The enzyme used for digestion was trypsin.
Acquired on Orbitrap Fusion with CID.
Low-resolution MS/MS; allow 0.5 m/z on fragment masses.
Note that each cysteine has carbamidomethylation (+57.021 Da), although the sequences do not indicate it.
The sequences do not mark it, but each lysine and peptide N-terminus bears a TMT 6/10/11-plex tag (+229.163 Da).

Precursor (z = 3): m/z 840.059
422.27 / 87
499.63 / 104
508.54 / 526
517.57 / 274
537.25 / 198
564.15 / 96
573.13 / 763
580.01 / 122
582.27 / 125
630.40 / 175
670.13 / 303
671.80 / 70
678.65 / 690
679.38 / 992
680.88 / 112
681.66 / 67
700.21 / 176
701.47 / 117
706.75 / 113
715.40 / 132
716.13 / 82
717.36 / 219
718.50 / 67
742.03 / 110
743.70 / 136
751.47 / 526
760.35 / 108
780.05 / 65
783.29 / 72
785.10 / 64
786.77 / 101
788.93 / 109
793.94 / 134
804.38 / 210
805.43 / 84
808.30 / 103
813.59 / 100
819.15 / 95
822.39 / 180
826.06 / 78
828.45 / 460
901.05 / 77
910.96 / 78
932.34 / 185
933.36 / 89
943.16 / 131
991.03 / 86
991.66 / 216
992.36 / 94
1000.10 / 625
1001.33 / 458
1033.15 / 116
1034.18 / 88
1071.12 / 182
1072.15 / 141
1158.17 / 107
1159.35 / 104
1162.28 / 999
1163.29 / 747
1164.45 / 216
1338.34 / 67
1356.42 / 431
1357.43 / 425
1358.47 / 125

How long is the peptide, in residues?
Its length is 21 residues.

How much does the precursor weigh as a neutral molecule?
Neutral mass = 3 × (m/z − 1.00728) = 2517.155 Da.

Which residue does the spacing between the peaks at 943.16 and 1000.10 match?
The gap comes to 56.94. The residue that fits is glycine (G), residue mass 57.02.

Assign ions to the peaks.
y3	422.27
y4	537.25
y10++	580.01
b11-H2O++	671.80
y12++	678.65
b11++	680.88
y5	700.21
b12-H2O++	715.40
b5	717.36
b5 isotope	718.50
y13++	743.70
b13++	760.35
y14++	793.94
b6	804.38
b6 isotope	805.43
y6	828.45
b7	932.34
b7 isotope	933.36
y7	943.16
b17++	991.66
y8	1000.10
y9	1071.12
y9 isotope	1072.15
y12-H2O	1338.34
y12	1356.42
y12 isotope	1357.43

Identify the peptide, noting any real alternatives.
1. LSSLSSQTEPTSAGDQYDCSR - almost certain

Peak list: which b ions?
b5, b6, b7, b11, b13 and b17.

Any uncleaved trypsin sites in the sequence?
Zero missed sites.